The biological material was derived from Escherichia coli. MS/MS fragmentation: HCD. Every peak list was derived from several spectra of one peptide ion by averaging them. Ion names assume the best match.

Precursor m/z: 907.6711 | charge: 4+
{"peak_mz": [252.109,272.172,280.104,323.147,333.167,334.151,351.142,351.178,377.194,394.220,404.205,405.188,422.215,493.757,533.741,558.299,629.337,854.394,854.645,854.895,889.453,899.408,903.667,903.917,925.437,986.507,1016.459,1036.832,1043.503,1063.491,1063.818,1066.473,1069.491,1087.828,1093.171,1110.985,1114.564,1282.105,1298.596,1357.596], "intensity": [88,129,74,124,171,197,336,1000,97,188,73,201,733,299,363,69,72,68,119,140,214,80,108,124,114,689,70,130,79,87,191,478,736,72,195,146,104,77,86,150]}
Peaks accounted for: b3 = 351.178; y28(3+) = 1069.491; b4 = 422.215; y9 = 986.507; y9(2+) = 493.757; y8 = 889.453; b4-NH3 = 405.188; b3-NH3 = 334.151; y29(3+) = 1093.171; a4 = 394.220; b3-H2O = 333.167; y11 = 1357.596; y30(4+) 13C2 = 854.895; y2 = 272.172; internal NHA = 323.147; y30(4+) 13C = 854.645; y10 = 1114.564; internal HAPA = 377.194; internal NH = 252.109; b12 = 1298.596; b4-H2O = 404.205; y6 = 629.337; y17(2+) = 1016.459; y5 = 558.299; y30(4+) = 854.394
Ranked matches: {"VNHAPANAQEHEAARPSPQHQY[Phospho]QPPYASAQPR": 0.85}
Chemical formula: C153H228N51O51P
Bonds covered: 12 of 31
Protein: Cell division protein ZipA (zipA, P77173)
Species: Escherichia coli
Order taken from the database: V1-N2, P5-E12, A13-R15, P16-Q21, P25-Y26, S28-Q30, P31-R32